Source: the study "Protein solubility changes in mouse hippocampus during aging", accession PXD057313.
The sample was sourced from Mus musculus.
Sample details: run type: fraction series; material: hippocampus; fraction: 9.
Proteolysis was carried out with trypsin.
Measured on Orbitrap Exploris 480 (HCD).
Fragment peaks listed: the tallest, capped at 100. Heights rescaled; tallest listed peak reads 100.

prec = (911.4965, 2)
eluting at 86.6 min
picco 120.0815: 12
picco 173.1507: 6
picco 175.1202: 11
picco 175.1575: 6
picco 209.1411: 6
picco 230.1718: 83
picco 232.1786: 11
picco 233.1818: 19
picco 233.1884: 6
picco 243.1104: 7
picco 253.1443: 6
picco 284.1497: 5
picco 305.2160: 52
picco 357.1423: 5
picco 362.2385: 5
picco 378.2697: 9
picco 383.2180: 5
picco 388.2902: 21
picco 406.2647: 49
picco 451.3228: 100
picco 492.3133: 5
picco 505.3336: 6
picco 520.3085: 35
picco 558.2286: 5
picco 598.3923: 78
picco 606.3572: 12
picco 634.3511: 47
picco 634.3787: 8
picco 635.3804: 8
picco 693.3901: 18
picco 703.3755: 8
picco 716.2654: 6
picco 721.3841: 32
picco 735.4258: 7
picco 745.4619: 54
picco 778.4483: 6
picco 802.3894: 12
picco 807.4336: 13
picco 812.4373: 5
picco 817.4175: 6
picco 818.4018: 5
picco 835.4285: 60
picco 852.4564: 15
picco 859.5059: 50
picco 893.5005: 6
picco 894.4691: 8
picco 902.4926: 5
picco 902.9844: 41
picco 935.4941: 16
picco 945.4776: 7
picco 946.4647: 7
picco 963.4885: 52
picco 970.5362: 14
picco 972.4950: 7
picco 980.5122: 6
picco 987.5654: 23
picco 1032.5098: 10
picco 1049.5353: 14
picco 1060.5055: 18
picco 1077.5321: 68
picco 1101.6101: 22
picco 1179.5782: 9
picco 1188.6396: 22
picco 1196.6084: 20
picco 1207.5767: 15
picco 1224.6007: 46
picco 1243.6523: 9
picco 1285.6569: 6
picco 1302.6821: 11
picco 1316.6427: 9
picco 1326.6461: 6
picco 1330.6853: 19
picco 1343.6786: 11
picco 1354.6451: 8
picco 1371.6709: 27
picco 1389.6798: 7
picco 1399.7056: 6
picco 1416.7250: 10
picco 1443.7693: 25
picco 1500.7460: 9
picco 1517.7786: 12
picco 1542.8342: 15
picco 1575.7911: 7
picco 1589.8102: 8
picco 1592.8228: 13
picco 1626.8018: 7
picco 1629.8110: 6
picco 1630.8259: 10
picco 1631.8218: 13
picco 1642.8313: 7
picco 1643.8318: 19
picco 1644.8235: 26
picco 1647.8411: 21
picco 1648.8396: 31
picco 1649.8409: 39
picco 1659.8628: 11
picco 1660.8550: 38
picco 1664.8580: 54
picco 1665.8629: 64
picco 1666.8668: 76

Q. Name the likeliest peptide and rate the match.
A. {"(+304.21)-TNNSNQNFFK(+304.21)": "confident"}

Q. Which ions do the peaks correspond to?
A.
ion	m/z
y1	451.3228
y2	598.3923
b7	1077.5321
b5	835.4285
y3	745.4619
intact tag	305.2160
b6	963.4885
y4	859.5059
b1	406.2647
b3	634.3511
b8	1224.6007
prec-NH3 2+	902.9844
b2	520.3085
b4	721.3841
b9	1371.6709
y5	987.5654
y6	1101.6101
y7	1188.6396
a8	1196.6084
a4	693.3901
b7-NH3	1060.5055
a6	935.4941
b8-NH3	1207.5767
y5-NH3	970.5362
a7	1049.5353
a5	807.4336
a3	606.3572
F immonium	120.0815
a9	1343.6786
y8	1302.6821
y9	1416.7250
a1	378.2697
b9-NH3	1354.6451
b4-H2O	703.3755
int(NQ)	243.1104
b6-NH3	946.4647
b6-H2O	945.4776
b5-H2O	817.4175
y8-NH3	1285.6569
y9-NH3	1399.7056
prec-H2O 2+	902.4926
a2	492.3133
b5-NH3	818.4018

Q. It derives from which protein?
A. General vesicular transport factor p115 (Uso1, Q9Z1Z0), residues 242 to 251.

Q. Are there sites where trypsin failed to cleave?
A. No.